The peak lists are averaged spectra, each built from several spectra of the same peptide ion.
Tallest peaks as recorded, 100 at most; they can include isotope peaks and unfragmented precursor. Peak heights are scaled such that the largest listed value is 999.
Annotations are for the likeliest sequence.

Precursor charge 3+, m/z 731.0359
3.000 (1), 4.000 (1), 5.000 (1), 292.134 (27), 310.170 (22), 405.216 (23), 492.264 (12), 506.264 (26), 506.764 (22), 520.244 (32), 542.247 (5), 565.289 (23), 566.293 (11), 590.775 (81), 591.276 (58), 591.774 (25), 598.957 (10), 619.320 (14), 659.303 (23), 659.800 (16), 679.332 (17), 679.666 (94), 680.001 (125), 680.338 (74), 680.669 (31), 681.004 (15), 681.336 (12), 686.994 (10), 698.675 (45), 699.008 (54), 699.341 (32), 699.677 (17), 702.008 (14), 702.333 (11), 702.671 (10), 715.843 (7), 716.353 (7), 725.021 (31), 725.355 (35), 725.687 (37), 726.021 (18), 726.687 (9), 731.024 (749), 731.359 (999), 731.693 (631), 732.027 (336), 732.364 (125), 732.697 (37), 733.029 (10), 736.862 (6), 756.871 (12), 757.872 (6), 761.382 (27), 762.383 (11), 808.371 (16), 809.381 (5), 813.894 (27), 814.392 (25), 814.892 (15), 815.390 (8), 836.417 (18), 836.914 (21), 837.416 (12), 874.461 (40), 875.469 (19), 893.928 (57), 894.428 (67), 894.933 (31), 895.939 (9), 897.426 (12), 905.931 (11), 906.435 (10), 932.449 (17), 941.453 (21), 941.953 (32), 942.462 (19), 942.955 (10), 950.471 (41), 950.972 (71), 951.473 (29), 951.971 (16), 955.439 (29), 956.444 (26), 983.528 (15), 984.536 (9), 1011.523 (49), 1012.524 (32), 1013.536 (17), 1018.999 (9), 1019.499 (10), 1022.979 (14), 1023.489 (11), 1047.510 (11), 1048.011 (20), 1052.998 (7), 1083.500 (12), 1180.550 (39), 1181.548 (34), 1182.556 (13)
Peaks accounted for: 731.359 = parent+++ M+1, 731.024 = parent+++, 731.693 = parent+++ M+2, 732.027 = parent+++ M+3, 680.001 = y17+++ M+1, 679.666 = y17+++, 590.775 = y10++, 680.338 = y17+++ M+2, 950.972 = y16++ M+1, 894.428 = y15++ M+1, 591.276 = y10++ M+1, 893.928 = y15++, 699.008 = y18+++ M+1, 1011.523 = b9, 698.675 = y18+++, 950.471 = y16++, 874.461 = b8, 1180.550 = y10, 725.687 = parent-H2O+++ M+2, 725.355 = parent-H2O+++ M+1, 1181.548 = y10 M+1, 1012.524 = b9 M+1, 520.244 = b5, 699.341 = y18+++ M+2, 941.953 = y16-NH3++, 894.933 = y15++ M+2, 680.669 = y17+++ M+3, 725.021 = parent-H2O+++, 951.473 = y16++ M+2, 955.439 = y8, 761.382 = b7, 292.134 = b3, 813.894 = b14++, 506.264 = b9++, 956.444 = y8 M+1, 591.774 = y10++ M+2, 814.392 = b14++ M+1, 659.303 = y11++, 405.216 = b4, 565.289 = y5, 310.170 = y2, 506.764 = b9++ M+1, 941.453 = b17++, 836.914 = y14++ M+1, 1048.011 = y18++ M+1, 875.469 = b8 M+1, 942.462 = y16-NH3++ M+1, 726.021 = parent-H2O+++ M+3, 836.417 = y14++, 699.677 = y18+++ M+3, 1013.536 = b9 M+2, 679.332 = y6, 932.449 = b17-H2O++, 808.371 = y7, 951.971 = y16++ M+3, 659.800 = y11++ M+1, 983.528 = a9, 814.892 = b14++ M+2, 1022.979 = b18++, 1182.556 = y10 M+2, 756.871 = b13++, 837.416 = y14++ M+2, 1083.500 = y9, 897.426 = b16-NH3++, 1047.510 = y18++, 905.931 = b16++, 566.293 = y5 M+1, 762.383 = b7 M+1, 1023.489 = b18++ M+1, 942.955 = y16-NH3++ M+2, 1019.499 = y17++ M+1, 906.435 = b16++ M+1, 1018.999 = y17++, 984.536 = a9 M+1, 815.390 = b14++ M+3, 715.843 = y12++, 716.353 = y12++ M+1, 809.381 = y7 M+1, 542.247 = y9++
Possible peptides:
1. PGHLDQLLHPQFENPSAYK, 99%
Chemical formula: C100H147N27O29 | Matched intensity: 94%

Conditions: Source species: Zea mays. Frag. method: CID.